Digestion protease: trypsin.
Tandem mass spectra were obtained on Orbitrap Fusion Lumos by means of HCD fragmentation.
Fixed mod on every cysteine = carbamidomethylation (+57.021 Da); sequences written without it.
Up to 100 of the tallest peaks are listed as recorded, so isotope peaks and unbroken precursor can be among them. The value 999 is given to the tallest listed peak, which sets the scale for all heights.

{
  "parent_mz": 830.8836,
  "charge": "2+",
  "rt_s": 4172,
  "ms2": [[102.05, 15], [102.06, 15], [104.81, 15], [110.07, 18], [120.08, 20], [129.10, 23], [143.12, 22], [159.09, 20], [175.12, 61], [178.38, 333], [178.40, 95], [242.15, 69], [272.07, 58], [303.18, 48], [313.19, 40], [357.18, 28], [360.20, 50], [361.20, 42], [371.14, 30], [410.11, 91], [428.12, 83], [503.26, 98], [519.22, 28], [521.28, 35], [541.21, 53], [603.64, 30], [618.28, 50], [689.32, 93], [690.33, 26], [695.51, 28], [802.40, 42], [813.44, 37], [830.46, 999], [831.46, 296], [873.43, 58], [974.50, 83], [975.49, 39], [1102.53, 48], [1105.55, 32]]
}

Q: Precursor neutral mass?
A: Subtract 1.00728 from the m/z and multiply the result by 2: 1659.753 Da.

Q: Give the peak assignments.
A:
175.12	y1
303.18	y2
503.26	y4
618.28	y5
689.32	y6
802.40	y7
873.43	y8
974.50	y9
1102.53	y10
272.07	b2
428.12	b4-H2O
541.21	b5-H2O
242.15	LQ internal
102.05	imm E
690.33	y6 isotope

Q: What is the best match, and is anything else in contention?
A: (-17.03)-QCSSLQTAIADAEQR (prob. 99%)

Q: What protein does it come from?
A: Keratin, type II cytoskeletal 75 (KRT75, O95678), residues 387 to 401.

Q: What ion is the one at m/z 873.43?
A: m/z: 873.43 | Ion: y8 | Description: the last 8 residues (AIADAEQR), charge 1+